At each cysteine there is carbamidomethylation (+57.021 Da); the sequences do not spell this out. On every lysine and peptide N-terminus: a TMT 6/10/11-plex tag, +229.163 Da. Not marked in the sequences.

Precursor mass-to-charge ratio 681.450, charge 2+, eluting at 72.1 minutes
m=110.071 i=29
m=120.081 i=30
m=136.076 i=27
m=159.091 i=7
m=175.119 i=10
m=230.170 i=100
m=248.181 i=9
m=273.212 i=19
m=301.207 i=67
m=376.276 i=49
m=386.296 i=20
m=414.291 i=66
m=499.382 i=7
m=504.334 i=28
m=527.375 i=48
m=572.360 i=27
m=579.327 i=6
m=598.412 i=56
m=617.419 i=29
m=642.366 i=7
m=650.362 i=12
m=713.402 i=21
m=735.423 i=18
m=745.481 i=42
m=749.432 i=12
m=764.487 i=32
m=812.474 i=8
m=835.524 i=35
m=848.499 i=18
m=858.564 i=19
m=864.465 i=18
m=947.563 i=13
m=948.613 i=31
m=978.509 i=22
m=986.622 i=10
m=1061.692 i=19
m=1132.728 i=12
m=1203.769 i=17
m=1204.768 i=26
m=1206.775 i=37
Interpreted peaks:
y(1)+ +K	376.276
y(2)+ +Q	504.334
y(3)+ +L	617.419
y(4)+ +F	764.487
y(5)+ +A	835.524
y(6)+ +L	948.613
y(7)+ +I	1061.692
b(1)+ +A	301.207
b(2)+ +I	414.291
b(3)+ +L	527.375
b(4)+ +A	598.412
b(5)+ +F	745.481
b(6)+ +L	858.564
b(7)+ +Q	986.622
a(1)+	273.212
a(2)+	386.296
a(3)+	499.382
immonium F	120.081
intact tag	230.170
Proposed sequence: AILAFLQK 0.99
Modified residues: only the fixed ones | Molecular formula: C60[13C]8H114N12[15N]2O14 | Intensity explained: 67% | Backbone bonds with an ion: 7 of 7 | Measured neutral mass: 1360.885 Da

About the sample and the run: The sample originates from Mus musculus. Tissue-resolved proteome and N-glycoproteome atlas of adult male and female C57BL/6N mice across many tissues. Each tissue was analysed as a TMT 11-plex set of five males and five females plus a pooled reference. Experimental condition: strain: C57BL/6N; sex: male and female mixed in TMT set. Peptides were generated by digestion with trypsin. Setup: Orbitrap Exploris 240, HCD.